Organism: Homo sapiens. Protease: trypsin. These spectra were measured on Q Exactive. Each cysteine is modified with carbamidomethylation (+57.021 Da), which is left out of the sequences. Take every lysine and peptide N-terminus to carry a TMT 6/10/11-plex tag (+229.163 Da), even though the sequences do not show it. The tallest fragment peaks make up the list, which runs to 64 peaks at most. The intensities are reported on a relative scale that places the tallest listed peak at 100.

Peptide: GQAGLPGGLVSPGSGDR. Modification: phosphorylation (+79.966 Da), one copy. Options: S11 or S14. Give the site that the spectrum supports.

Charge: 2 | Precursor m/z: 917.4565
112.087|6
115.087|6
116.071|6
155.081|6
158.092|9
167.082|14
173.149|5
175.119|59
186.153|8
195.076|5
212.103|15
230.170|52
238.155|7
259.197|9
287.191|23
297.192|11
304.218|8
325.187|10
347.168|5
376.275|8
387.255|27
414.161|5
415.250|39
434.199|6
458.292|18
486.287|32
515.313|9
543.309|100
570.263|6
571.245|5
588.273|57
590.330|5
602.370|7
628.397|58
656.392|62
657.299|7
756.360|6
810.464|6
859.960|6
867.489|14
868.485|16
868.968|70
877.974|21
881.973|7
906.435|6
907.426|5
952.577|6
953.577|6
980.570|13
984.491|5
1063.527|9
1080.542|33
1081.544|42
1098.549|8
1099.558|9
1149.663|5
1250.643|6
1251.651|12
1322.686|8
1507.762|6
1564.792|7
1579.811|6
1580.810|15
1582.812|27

The modification is placed on S11, which gives GQAGLPGGLVS[Phospho]PGSGDR. A fit to y4 at 434.199 and y6 at 588.273 is obtained with S11 and not with S14.

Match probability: 99%
Peaks accounted for: 112.09: imm R-NH3 | 155.08: internal-PG | 158.09: y1-NH3 | 175.12: y1 | 212.10: internal-PGG | 230.17: tag ion | 259.20: a1 | 287.19: b1 | 325.19: internal-GLPG | 347.17: y3 | 387.26: a2 | 414.16: internal-PGSGD | 415.25: b2 | 434.20: y4 | 458.29: a3 | 486.29: b3 | 515.31: a4 | 543.31: b4 | 570.26: y6-H2O | 571.25: y6-NH3 | 588.27: y6 | 628.40: a5 | 656.39: b5 | 657.30: y7-H3PO4 | 756.36: y8-H3PO4 | 810.46: b7 | 867.49: b8 | 952.58: a9 | 953.58: a9 isotope | 980.57: b9 | 1080.54: y12-H3PO4 | 1081.54: y12-H3PO4 isotope | 1250.64: y14-H3PO4